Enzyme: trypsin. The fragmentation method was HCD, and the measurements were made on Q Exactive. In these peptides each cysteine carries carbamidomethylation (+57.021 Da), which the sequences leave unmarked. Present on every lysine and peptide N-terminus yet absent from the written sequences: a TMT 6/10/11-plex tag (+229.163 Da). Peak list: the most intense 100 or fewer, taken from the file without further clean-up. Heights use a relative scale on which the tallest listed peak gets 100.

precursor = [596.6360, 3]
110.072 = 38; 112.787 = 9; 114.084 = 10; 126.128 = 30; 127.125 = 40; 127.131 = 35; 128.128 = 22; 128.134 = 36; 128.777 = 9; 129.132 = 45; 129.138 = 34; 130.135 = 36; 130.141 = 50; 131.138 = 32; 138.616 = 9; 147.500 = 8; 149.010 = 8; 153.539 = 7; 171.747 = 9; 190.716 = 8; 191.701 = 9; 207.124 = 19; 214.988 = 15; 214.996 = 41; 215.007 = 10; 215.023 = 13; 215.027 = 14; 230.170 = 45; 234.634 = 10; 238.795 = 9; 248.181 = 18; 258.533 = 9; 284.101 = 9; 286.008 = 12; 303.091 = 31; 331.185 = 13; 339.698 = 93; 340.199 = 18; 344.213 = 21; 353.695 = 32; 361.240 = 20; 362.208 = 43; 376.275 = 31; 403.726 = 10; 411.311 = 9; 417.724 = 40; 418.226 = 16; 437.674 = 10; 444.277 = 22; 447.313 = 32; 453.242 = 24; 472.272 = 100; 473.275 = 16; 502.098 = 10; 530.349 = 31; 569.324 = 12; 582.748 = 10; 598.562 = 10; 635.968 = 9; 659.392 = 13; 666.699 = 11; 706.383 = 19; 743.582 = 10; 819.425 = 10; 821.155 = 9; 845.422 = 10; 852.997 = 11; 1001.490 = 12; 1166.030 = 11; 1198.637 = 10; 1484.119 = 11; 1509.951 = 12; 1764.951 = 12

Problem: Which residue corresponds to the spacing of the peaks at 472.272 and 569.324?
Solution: Observed difference: 97.052. Matching residue: proline (P). Residue mass: 97.053.

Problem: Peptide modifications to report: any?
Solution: Yes, it carries oxidation on M9.

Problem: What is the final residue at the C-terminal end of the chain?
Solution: K (lysine).

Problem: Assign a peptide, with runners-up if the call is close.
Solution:
1. NQPHQACEM[+15.9949]AK [99%]

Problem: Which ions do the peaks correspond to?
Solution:
| m/z | ion |
|---|---|
| 376.28 | y1 |
| 447.31 | y2 |
| 344.21 | b1 |
| 472.27 | b2 |
| 569.32 | b3 |
| 706.38 | b4 |
| 353.70 | b4²⁺ |
| 417.72 | b5²⁺ |
| 453.24 | b6²⁺ |
| 530.35 | y3-CH4SO |
| 659.39 | y4-CH4SO |
| 819.43 | y5-CH4SO |
| 444.28 | a2 |
| 110.07 | imm(H) |
| 230.17 | cleaved tag |
| 126.13 | tag reporter |
| 127.13 | tag reporter |
| 127.13 | tag reporter |
| 128.13 | tag reporter |
| 128.13 | tag reporter |
| 129.13 | tag reporter |
| 129.14 | tag reporter |
| 130.14 | tag reporter |
| 130.14 | tag reporter |
| 131.14 | tag reporter |
| 418.23 | b5²⁺ M+1 |
| 473.28 | b2 M+1 |

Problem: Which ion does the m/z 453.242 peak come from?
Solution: Ion b6²⁺ is the peak at m/z 453.242: the first 6 residues (NQPHQA), charge 2+.